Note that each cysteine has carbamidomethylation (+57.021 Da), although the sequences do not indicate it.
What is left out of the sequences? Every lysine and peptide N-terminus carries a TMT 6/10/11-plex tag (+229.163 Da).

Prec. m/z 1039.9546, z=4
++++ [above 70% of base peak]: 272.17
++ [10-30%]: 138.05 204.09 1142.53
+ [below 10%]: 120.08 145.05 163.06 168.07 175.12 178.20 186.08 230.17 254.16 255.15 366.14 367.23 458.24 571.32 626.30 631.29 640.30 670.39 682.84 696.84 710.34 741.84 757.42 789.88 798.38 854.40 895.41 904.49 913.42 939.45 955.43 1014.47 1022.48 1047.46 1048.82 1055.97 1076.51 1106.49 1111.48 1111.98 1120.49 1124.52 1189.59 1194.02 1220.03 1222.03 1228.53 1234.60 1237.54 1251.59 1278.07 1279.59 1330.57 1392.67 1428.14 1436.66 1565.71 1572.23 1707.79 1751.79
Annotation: no assignments
Top candidate: unassigned

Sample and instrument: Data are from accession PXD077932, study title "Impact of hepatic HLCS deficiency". Sample organism: Mus musculus. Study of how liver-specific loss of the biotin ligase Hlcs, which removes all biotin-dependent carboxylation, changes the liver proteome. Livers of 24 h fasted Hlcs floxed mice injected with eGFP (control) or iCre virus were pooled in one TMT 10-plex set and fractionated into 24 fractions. The sample: run type: fraction series; material: liver; genotype: Hlcs floxed; time: 24 h fasted; tmt mix: eGFP-injected control and iCre-injected Hlcs liver knockout; fraction: 24. The sample was digested using trypsin. Spectra were acquired by HCD fragmentation; the instrument was Orbitrap Fusion Lumos.